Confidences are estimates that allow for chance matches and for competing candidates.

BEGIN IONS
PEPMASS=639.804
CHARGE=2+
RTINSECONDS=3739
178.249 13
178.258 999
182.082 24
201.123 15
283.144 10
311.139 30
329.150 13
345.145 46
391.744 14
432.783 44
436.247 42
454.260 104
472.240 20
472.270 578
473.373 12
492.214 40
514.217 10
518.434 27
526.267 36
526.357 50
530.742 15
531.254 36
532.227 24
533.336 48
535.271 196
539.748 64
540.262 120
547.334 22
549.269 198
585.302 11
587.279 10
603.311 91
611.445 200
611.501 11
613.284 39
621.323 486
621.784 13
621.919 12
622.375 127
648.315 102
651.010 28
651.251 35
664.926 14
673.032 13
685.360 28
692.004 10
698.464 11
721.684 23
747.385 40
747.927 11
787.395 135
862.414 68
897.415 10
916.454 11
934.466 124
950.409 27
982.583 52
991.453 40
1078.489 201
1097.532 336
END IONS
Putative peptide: SLSEDVRFYY
Certainty: very strong, 99%
Elemental formula: C59H83N13O19 | Matched intensity: 32% | Backbone bonds with an ion: 8 of 9 | Observed mass: 1277.593 Da | Residues whose order the peaks leave open: S1-L2
Peak assignments: 182.082 [y1], 201.123 [b2], 345.145 [y2], 492.214 [y3], 514.217 [b5-H2O], 530.742 [y8-H2O 2+], 532.227 [b5], 539.748 [y8 2+], 540.262 [b9-H2O 2+], 549.269 [b9 2+], 587.279 [y9-H2O 2+], 613.284 [b6-H2O], 648.315 [y4], 747.385 [y5], 787.395 [b7], 862.414 [y6], 916.454 [b8-H2O], 934.466 [b8], 991.453 [y7], 1078.489 [y8], 1097.532 [b9]

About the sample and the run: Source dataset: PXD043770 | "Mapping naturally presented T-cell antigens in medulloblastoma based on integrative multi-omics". The sample originates from Homo sapiens. Immunopeptidomics atlas of medulloblastoma: HLA class I and class II peptides were immunoprecipitated from tumors of patients and sequenced by LC-MS/MS to find tumor-associated antigens, compared against a benign immunopeptidome database and integrated with transcriptomic and epigenetic data. Each tumor gives HLA class I and, for some, class II eluates, often with repeated injections. Recorded for this sample: material: brain tumor tissue; clinical group: medulloblastoma; extract: HLA class I immunoprecipitation (W6/32). The peptides went into the measurement without being digested by a protease. Setup: Orbitrap Fusion Lumos, CID.